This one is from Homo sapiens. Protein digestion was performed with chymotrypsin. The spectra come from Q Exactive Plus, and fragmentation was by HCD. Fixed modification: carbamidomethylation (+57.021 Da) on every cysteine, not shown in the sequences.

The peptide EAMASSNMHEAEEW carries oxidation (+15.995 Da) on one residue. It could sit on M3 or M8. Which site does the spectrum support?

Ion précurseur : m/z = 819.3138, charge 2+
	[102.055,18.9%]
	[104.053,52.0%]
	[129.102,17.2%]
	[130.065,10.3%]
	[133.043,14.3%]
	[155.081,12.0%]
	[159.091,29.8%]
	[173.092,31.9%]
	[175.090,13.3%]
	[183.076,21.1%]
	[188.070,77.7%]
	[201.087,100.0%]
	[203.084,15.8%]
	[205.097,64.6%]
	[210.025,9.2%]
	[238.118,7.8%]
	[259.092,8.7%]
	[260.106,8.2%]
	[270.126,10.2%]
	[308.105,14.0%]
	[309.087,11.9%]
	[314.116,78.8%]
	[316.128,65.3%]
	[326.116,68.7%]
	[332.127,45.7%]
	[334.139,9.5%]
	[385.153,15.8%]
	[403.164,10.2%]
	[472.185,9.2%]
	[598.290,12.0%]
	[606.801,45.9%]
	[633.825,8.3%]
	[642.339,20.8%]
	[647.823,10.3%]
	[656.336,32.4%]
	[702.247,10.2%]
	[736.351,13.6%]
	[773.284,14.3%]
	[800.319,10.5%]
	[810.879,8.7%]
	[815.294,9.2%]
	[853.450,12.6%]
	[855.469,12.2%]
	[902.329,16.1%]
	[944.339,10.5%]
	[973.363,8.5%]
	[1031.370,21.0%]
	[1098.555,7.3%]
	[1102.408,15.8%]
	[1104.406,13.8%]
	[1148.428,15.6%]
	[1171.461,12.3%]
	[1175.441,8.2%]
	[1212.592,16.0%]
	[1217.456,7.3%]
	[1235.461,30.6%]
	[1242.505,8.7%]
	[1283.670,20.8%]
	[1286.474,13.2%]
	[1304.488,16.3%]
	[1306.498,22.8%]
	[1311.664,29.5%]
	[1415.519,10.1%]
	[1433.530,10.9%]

The answer is M8, corresponding to EAMASSNM[+15.9949]HEAEEW. The assignment to M8 agrees with b3 at 332.127, y10 at 1235.461 and y11 at 1306.498, while the assignment to M3 does not.

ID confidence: almost certain, 99%
Peak labels: [(102.055, "a1"), (104.053, "imm(M)"), (159.091, "imm(W)"), (173.092, "a2"), (175.090, "int. AM-28"), (183.076, "b2-18"), (201.087, "b2"), (203.084, "int. AM"), (205.097, "y1"), (259.092, "int. EE"), (314.116, "b3-18"), (316.128, "y2-18"), (332.127, "b3"), (334.139, "y2"), (385.153, "b4-18"), (403.164, "b4"), (472.185, "b5-18"), (800.319, "y6"), (1104.406, "b10"), (1148.428, "y9"), (1171.461, "y10-64"), (1175.441, "b11"), (1217.456, "y10-18"), (1235.461, "y10"), (1242.505, "y11-64"), (1286.474, "b12-18"), (1304.488, "b12"), (1306.498, "y11"), (1415.519, "b13-18"), (1433.530, "b13")]